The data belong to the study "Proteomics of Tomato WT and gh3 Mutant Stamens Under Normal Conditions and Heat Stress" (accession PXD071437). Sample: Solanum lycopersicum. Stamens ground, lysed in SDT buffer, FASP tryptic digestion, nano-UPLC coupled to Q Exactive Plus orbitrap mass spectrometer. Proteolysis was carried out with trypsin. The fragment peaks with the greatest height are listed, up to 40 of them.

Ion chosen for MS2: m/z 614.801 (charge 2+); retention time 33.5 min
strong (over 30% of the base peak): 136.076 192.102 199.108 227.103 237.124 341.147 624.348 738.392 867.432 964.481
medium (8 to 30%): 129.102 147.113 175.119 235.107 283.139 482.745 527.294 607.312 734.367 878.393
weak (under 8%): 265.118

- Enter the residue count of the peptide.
  11 residues long.

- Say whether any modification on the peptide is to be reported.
  No reportable modification.

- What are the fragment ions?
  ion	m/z
y1	175.119
y5	527.294
y6	624.348
y7	738.392
y8	867.432
y9	964.481
y9++	482.745
b2	265.118
a2	237.124
internal-TP	199.108
internal-PE	227.103
internal-PEN	341.147
immonium Y	136.076

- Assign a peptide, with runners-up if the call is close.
  YTPENPPTGPR 0.99

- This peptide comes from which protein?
  NADP-dependent oxidoreductase domain-containing protein (LOC101252603, A0A3Q7HCH3), residues 267 to 277.

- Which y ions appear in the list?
  y1, y5, y6, y7, y8 and y9.

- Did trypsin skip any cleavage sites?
  It has none.

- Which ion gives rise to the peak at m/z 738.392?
  The signal at m/z 738.392 is annotated y7: the last 7 residues (NPPTGPR), charge 1+.